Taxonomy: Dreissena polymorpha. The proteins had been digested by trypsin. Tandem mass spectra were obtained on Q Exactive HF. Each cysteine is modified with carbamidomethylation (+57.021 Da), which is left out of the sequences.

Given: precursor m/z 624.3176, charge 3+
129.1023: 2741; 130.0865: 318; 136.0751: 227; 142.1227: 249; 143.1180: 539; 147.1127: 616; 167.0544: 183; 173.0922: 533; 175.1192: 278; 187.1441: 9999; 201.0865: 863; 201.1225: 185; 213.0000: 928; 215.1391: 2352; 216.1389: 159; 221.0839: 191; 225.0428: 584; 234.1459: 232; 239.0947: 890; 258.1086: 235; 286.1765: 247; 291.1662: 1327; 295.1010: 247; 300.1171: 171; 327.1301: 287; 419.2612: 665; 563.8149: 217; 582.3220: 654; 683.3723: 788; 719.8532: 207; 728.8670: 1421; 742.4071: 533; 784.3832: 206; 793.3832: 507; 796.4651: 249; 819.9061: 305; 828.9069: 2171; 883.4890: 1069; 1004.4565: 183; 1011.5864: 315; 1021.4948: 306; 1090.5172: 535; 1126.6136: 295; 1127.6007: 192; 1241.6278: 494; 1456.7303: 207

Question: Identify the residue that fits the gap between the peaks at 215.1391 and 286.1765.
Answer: The gap amounts to 71.0374; the matching residue is alanine (A) at residue mass 71.0371.

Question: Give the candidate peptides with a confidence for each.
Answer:
- TLAEGSADDKSLTYKGSK, 99%

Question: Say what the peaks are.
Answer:
129.1023 y1-H2O
130.0865 y1-NH3
136.0751 Y immonium
147.1127 y1
173.0922 int(AE-CO)
187.1441 a2
201.0865 int(AE)
201.1225 int(SL)
215.1391 b2
234.1459 y2
258.1086 int(AEG)
286.1765 b3
291.1662 y3
419.2612 y4
563.8149 y10²⁺
582.3220 y5
683.3723 y6
728.8670 y14²⁺
784.3832 y15-H2O²⁺
793.3832 y15²⁺
819.9061 y16-H2O²⁺
828.9069 y16²⁺
883.4890 y8
1011.5864 y9
1126.6136 y10
1241.6278 y11
1456.7303 y14

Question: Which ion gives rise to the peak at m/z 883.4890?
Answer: At m/z 883.4890: y8, corresponding to the last 8 residues (SLTYKGSK), charge 1+.

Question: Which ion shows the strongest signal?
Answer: The peak at m/z 187.1441 is the ion a2, which here means the first 2 residues (TL), charge 1+, minus CO.

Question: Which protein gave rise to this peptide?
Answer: Peptidyl-prolyl cis-trans isomerase (DPMN_109591, A0A9D4QN57), residues 65 to 82.